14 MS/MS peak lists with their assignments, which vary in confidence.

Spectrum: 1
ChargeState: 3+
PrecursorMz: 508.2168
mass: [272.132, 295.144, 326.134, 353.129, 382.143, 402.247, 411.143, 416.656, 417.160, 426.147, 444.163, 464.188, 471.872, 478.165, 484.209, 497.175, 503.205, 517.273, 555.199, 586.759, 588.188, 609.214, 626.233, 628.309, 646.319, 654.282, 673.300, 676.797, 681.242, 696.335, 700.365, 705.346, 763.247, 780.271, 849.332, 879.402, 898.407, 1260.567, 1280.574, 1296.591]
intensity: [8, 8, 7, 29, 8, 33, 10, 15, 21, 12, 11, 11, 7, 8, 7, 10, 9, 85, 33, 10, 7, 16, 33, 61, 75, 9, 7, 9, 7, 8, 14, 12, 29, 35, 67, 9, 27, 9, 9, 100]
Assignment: QEEQ(+0.98)METEQQNK (prob. 0.20) or Q(+0.98)EEQMETEQQNK (prob. 0.10)
What each peak is for the leading candidate: y4 = 517.273; y5-18 = 628.309; y5 = 646.319

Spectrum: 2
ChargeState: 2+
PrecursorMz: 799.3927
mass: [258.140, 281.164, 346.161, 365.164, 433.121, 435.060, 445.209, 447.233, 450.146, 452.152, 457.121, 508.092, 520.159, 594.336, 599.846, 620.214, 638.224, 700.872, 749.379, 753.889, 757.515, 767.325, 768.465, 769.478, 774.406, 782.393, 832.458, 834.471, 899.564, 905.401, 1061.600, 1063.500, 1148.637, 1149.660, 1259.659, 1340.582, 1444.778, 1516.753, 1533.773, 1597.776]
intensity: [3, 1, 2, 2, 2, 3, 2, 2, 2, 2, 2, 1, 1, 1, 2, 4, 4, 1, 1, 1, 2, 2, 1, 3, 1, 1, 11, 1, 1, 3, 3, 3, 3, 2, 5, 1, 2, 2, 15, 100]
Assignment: C(+119.00)VQSTKPSLM(+15.99)IQK (prob. 0.35)
What each peak is: b3-17 = 433.121; b3 = 450.146; b4-17 = 520.159; b5-18 = 620.214; b5 = 638.224; y7-64 = 768.465; y7 = 832.458; y9 = 1061.600; b9 = 1063.500; y10 = 1148.637; y11-17 = 1259.659; precursor = 1597.776

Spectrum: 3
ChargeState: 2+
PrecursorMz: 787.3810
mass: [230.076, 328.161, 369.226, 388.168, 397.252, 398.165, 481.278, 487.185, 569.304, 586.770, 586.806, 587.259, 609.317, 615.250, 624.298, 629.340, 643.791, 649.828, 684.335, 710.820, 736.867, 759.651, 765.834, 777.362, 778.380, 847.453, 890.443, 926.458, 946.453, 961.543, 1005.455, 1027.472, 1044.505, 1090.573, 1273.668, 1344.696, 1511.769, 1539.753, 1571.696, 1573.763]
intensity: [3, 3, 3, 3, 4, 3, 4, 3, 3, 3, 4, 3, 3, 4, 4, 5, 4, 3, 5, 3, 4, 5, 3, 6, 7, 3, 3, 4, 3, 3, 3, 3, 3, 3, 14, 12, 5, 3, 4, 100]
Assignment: NDAPLHEIN(+0.98)GDHLK (prob. 0.99)
What each peak is: b2 = 230.076; y3 = 397.252; b4 = 398.165; y5 = 569.304; y6 = 684.335; b7 = 777.362; precursor-18(2+) = 778.380; b8 = 890.443; y8 = 926.458; b9 = 1005.455; y11 = 1273.668; y12 = 1344.696; precursor = 1573.763

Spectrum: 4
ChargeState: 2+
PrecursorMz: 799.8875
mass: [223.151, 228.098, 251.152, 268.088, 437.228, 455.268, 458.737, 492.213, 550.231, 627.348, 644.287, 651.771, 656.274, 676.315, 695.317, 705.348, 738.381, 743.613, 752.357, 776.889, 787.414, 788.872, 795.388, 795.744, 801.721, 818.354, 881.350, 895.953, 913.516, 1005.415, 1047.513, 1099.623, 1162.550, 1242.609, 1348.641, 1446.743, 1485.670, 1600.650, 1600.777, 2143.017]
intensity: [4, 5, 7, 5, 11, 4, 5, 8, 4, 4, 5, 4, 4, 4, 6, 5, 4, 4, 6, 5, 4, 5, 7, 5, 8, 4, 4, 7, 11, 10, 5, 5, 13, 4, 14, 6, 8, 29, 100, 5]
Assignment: LHWN(+0.98)GKDC(+57.02)TEPLK (prob. 0.60)
What each peak is: a2 = 223.151; b2 = 251.152; b3 = 437.228; y9 = 1047.513; y10 = 1162.550; y11 = 1348.641; y12 = 1485.670

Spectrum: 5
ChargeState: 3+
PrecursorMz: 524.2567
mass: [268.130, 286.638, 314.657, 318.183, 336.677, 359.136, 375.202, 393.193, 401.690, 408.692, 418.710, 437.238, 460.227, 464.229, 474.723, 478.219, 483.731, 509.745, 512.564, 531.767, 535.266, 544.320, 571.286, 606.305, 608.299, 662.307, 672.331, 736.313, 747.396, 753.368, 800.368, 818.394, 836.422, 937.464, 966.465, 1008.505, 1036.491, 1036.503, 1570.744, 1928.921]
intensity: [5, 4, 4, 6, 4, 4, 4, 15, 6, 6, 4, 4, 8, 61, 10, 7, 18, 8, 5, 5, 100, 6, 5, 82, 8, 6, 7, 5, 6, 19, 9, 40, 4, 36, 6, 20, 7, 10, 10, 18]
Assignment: KTKN(+0.98)SEEFAAAMSR (prob. 0.70)
What each peak is: y3 = 393.193; y4 = 464.229; b8-17(2+) = 474.723; b9-18(2+) = 509.745; y5 = 535.266; y6 = 606.305; y12-18(2+) = 662.307; b6-17 = 672.331; y7 = 753.368; b7-18 = 800.368; b7 = 818.394; a9 = 1008.505; b9 = 1036.491; precursor = 1570.744

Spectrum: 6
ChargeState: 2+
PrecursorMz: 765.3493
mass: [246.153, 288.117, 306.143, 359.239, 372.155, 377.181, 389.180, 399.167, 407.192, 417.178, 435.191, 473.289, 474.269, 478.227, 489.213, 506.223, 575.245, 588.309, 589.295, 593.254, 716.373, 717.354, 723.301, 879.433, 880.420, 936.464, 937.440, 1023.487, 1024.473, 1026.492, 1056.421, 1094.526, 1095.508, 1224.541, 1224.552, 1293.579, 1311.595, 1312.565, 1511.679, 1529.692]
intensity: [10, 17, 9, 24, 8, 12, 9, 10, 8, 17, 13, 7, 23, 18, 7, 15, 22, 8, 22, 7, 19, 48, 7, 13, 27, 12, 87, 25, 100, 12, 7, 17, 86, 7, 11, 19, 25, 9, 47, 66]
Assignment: FASEASGYQDN(+0.98)IAR (prob. 0.98)
What each peak is: y2 = 246.153; int(ASE) = 288.117; b3 = 306.143; y3 = 359.239; a4 = 407.192; b4-18 = 417.178; b4 = 435.191; y4 = 474.269; a5 = 478.227; b5 = 506.223; b6-18 = 575.245; y5 = 589.295; b6 = 593.254; y6 = 717.354; y7 = 880.420; y8 = 937.440; y9 = 1024.473; b10 = 1056.421; y10 = 1095.508; y11 = 1224.552; y12-18 = 1293.579; y12 = 1311.595; precursor = 1529.692

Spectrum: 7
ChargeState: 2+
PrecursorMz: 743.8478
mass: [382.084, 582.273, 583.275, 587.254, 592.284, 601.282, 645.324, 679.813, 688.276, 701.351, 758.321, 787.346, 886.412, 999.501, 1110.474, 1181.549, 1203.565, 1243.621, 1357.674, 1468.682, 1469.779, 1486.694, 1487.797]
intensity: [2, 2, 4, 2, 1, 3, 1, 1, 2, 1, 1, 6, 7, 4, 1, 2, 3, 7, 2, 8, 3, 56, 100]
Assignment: EDDKLVVEC(+57.02)VMK + a sodium ion in place of a proton (+21.982 Da) (site open) (prob. 0.40)
What each peak is: b5-18 = 583.275; b5 = 601.282; y5 = 688.276; y6 = 787.346; y7 = 886.412; y8 = 999.501; b9 = 1110.474; precursor = 1486.694

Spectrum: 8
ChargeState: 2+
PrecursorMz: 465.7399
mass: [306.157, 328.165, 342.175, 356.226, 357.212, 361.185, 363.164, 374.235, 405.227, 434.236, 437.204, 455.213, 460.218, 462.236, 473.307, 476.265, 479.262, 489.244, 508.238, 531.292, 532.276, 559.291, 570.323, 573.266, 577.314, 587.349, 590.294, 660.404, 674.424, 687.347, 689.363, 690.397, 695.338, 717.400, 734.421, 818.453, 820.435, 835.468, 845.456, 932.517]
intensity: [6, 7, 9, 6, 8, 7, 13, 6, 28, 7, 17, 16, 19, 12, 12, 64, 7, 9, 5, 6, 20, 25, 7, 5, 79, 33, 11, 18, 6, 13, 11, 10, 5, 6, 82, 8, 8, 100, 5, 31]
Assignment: EE(-18.01)LTAVMR (prob. 0.45) or E(-18.01)ELTAVMR (prob. 0.45)
What each peak is for the leading candidate: y2 = 306.157; y3 = 405.227; b4-18 = 437.204; b4 = 455.213; y4 = 476.265; b5-18 = 508.238; y5 = 577.314; y6 = 690.397

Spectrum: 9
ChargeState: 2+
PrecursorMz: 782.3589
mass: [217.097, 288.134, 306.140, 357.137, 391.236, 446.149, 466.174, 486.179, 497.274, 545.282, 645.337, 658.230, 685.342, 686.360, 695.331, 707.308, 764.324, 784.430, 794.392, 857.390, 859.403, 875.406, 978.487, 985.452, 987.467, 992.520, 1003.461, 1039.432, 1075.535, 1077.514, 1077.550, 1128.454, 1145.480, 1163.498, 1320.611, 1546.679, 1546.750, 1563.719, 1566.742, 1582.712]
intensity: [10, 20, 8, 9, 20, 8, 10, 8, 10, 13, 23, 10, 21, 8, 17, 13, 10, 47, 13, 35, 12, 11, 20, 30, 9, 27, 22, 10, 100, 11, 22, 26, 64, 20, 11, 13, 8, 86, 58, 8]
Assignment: unidentified

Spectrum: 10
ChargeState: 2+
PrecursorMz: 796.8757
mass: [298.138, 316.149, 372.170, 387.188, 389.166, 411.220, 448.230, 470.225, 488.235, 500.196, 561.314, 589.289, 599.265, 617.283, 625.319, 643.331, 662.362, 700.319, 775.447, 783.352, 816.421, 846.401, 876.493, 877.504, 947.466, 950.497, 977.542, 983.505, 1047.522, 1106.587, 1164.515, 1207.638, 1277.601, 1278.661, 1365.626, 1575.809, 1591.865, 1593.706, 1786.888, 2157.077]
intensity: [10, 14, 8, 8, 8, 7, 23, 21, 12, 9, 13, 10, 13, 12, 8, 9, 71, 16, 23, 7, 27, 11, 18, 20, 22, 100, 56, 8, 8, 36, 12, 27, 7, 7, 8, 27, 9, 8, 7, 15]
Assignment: EVSLGC(+57.02)MLNGQ(+0.98)EVR (prob. 0.50) or EVSLGC(+57.02)MLN(+0.98)GQEVR (prob. 0.35)
What each peak is for the leading candidate: b3-18 = 298.138; b3 = 316.149; b4-18 = 411.220; y5 = 589.289; y7 = 816.421; y8 = 947.466; y10 = 1164.515; y11 = 1277.601

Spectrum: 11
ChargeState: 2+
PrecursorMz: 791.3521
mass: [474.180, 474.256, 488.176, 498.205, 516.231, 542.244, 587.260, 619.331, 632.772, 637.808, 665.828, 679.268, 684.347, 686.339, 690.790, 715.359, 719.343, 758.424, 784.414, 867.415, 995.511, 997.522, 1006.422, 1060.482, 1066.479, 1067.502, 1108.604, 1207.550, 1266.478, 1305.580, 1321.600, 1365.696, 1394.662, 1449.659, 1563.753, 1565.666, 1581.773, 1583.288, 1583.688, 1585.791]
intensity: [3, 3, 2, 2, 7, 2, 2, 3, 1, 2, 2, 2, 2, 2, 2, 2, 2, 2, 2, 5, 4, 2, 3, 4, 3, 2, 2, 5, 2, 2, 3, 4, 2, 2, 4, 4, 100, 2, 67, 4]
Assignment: KEEEPSSSSVFNQN (prob. 0.80)
What each peak is: b4 = 516.231; b10 = 1060.482; y10 = 1066.479; b11 = 1207.550; b12 = 1321.600; b13 = 1449.659

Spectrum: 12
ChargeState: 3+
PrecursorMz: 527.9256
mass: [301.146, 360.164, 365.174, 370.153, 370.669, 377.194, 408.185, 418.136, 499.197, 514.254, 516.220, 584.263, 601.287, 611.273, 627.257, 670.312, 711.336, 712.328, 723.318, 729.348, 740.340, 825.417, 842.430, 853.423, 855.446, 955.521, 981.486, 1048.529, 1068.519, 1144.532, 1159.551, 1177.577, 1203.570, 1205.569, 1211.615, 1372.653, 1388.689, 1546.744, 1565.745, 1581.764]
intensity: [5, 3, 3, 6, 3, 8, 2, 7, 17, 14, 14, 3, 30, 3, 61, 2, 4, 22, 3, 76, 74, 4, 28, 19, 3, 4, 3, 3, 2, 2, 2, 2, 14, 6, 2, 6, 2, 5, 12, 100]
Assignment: QVC(+57.02)E(-18.01)QLIQSHMAR (prob. 0.75)
What each peak is: y5(2+) = 301.146; a3 = 360.164; y6(2+) = 365.174; b3-18 = 370.153; y3 = 377.194; b4 = 499.197; y4 = 514.254; y5-17 = 584.263; y5 = 601.287; b5 = 627.257; y6-18 = 711.336; y6-17 = 712.328; b6-17 = 723.318; y6 = 729.348; b6 = 740.340; y7-17 = 825.417; y7 = 842.430; b7 = 853.423; y8 = 955.521; b8 = 981.486; b9 = 1068.519; y10-17 = 1177.577; b10 = 1205.569; precursor = 1581.764

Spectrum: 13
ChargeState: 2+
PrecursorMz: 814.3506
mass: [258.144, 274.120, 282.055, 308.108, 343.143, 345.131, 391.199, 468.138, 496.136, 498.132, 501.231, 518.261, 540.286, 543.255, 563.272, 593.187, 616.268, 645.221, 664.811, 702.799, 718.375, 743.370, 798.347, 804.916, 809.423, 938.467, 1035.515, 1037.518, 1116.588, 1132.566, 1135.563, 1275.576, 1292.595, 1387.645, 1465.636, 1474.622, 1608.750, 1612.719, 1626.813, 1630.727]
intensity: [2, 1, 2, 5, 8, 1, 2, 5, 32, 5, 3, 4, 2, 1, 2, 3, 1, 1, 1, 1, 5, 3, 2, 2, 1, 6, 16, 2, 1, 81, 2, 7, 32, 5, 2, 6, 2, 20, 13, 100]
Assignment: C(+119.00)IC(+57.02)PPGYSLQNEK (prob. 0.85)
What each peak is: y2-18 = 258.144; int(IC(+57.02)) = 274.120; a2 = 308.108; a3 = 468.138; b3 = 496.136; y4-17 = 501.231; y4 = 518.261; b4 = 593.187; y6 = 718.375; y8 = 938.467; y9 = 1035.515; y10 = 1132.566; y11-17 = 1275.576; y11 = 1292.595

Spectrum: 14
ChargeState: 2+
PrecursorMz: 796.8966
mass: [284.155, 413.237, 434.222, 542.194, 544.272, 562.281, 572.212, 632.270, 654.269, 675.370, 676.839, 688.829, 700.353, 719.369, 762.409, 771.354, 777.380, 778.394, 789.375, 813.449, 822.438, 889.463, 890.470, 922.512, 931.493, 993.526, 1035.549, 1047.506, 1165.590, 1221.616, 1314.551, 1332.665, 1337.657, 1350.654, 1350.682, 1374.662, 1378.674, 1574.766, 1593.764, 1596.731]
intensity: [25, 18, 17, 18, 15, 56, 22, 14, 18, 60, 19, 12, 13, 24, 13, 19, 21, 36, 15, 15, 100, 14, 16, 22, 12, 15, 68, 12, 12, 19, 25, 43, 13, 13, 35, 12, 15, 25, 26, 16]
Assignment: LEQ(+0.98)GENVFLQATDK (prob. 0.98)
What each peak is: y4 = 434.222; y5-18 = 544.272; y5 = 562.281; b6-18 = 654.269; y6 = 675.370; b7 = 771.354; y7 = 822.438; y9 = 1035.549; y11 = 1221.616; y12 = 1350.654

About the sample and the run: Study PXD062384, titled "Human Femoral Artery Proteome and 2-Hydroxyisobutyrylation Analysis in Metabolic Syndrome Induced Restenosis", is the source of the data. The sample was sourced from Homo sapiens. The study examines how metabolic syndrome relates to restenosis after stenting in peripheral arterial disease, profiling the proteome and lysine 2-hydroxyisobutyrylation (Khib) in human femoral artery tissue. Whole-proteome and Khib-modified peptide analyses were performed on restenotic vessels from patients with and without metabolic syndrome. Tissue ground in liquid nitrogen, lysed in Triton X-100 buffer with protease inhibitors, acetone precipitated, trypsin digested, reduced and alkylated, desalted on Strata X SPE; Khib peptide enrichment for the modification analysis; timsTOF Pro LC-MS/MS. Digestion protease: trypsin. Source instrument: timsTOF Pro. Note that fragments of known charge are reported as if singly charged.